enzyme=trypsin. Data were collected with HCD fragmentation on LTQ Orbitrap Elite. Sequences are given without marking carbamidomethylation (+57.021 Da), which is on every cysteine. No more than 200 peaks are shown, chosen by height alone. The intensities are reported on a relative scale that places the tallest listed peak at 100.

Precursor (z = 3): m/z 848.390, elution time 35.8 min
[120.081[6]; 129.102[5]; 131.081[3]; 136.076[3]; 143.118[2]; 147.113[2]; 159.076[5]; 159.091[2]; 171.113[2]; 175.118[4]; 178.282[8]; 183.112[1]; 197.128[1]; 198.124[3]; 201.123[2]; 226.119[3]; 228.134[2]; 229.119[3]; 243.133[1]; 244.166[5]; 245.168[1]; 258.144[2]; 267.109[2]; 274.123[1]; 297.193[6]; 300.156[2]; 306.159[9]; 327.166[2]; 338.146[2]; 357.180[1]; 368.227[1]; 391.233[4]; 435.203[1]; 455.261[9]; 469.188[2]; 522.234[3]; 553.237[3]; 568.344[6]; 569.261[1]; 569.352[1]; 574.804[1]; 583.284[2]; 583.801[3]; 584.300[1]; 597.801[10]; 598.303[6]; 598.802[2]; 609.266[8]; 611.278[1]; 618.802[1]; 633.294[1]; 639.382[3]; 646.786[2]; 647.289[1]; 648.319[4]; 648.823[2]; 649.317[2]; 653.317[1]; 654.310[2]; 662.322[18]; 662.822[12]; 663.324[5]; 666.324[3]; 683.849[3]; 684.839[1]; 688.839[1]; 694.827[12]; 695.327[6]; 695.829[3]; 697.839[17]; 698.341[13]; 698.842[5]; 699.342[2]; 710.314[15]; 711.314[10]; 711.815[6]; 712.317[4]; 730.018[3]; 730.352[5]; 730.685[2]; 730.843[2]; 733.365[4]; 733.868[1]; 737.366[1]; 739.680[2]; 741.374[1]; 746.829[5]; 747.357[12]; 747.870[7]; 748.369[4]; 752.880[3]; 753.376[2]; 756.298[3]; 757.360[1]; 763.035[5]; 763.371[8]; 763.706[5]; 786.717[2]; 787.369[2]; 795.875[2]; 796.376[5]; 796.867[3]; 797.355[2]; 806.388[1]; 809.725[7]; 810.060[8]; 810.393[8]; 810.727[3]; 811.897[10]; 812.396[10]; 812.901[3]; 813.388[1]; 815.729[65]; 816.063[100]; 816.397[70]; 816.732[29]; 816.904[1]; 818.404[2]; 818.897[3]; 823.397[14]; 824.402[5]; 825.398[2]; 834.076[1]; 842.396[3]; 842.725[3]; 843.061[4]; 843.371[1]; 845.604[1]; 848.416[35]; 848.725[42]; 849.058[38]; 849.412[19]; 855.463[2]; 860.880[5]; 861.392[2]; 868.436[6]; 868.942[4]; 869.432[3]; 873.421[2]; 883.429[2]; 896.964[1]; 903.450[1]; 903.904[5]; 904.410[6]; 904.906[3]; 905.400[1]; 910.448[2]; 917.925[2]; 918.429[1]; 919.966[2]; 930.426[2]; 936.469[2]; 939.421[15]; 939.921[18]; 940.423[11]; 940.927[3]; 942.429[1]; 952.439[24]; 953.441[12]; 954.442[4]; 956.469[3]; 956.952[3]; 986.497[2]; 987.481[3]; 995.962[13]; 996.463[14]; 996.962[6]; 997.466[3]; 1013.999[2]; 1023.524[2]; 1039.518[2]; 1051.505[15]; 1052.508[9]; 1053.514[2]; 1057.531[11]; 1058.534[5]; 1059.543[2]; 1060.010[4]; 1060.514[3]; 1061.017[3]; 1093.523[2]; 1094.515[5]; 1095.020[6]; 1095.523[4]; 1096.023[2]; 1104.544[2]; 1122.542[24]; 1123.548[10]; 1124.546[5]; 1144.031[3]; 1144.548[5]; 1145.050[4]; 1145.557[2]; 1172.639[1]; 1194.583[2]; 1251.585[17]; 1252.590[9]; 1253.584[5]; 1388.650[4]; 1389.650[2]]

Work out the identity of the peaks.
175.118 y1
306.159 y2
435.203 y3
522.234 y4
609.266 y5
710.314 y6
823.397 y7
952.439 y8
1051.505 y9
1122.542 y10
1251.585 y11
1388.650 y12
694.827 y12++
730.352 y13++
903.904 y16++
939.421 y17++
995.962 y18++
1060.010 y19++
159.076 b2
258.144 b3
553.237 b5
666.324 b6
737.366 b7
646.786 b12++
746.829 b14++
860.880 b16++
1104.544 y10-H2O
1094.515 y20-H3PO4++
327.166 b4-H3PO4
455.261 b5-H3PO4
228.134 b5-H3PO4++
568.344 b6-H3PO4
639.382 b7-H3PO4
806.388 b8-H2O
855.463 b9-H3PO4
986.497 b10-H3PO4
1057.531 b11-H3PO4
1194.583 b12-H3PO4
597.801 b12-H3PO4++
662.322 b13-H3PO4++
697.839 b14-H3PO4++
811.897 b16-H3PO4++
868.436 b17-H3PO4++
131.081 a2
815.729 parent-H3PO4+++
143.118 internal AV-CO
171.113 internal AV
201.123 internal VE-CO
229.119 internal VE
243.133 internal EL
267.109 internal HE
300.156 internal EAV
338.146 internal AHE
469.188 internal EMAH
569.352 b6-H3PO4 isotope
598.303 b12-H3PO4++ isotope
598.802 b12-H3PO4++ 2nd isotope
647.289 b12++ isotope
662.822 b13-H3PO4++ isotope
663.324 b13-H3PO4++ 2nd isotope
695.327 y12++ isotope
695.829 y12++ 2nd isotope
698.341 b14-H3PO4++ isotope
698.842 b14-H3PO4++ 2nd isotope
699.342 b14-H3PO4++ 3rd isotope
711.314 y6 isotope
712.317 y6 2nd isotope
812.396 b16-H3PO4++ isotope
812.901 b16-H3PO4++ 2nd isotope
816.063 parent-H3PO4+++ isotope
816.397 parent-H3PO4+++ 2nd isotope
816.732 parent-H3PO4+++ 3rd isotope
824.402 y7 isotope
825.398 y7 2nd isotope
868.942 b17-H3PO4++ isotope
904.410 y16++ isotope
904.906 y16++ 2nd isotope
905.400 y16++ 3rd isotope
939.921 y17++ isotope
940.423 y17++ 2nd isotope
940.927 y17++ 3rd isotope
953.441 y8 isotope
954.442 y8 2nd isotope
996.463 y18++ isotope
996.962 y18++ 2nd isotope
997.466 y18++ 3rd isotope
1052.508 y9 isotope
1053.514 y9 2nd isotope
1058.534 b11-H3PO4 isotope
1059.543 b11-H3PO4 2nd isotope
1060.514 y19++ isotope
1061.017 y19++ 2nd isotope
1095.020 y20-H3PO4++ isotope
1095.523 y20-H3PO4++ 2nd isotope
1096.023 y20-H3PO4++ 3rd isotope
1123.548 y10 isotope
1124.546 y10 2nd isotope
1252.590 y11 isotope
1253.584 y11 2nd isotope
1389.650 y12 isotope

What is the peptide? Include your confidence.
SAVS(ph)KIASEMAHEAVELTSSEMR
Chance of being right: 99%

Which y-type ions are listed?
y1, y2, y3, y4, y5, y6, y7, y8, y9, y10, y11, y12, y13, y16, y17, y18 and y19.

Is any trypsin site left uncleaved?
The enzyme failed to cut after K5, giving a count of 1.

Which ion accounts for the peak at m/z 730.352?
m/z 730.352 is assigned as y13++, that is, the last 13 residues (AHEAVELTSSEMR), charge 2+.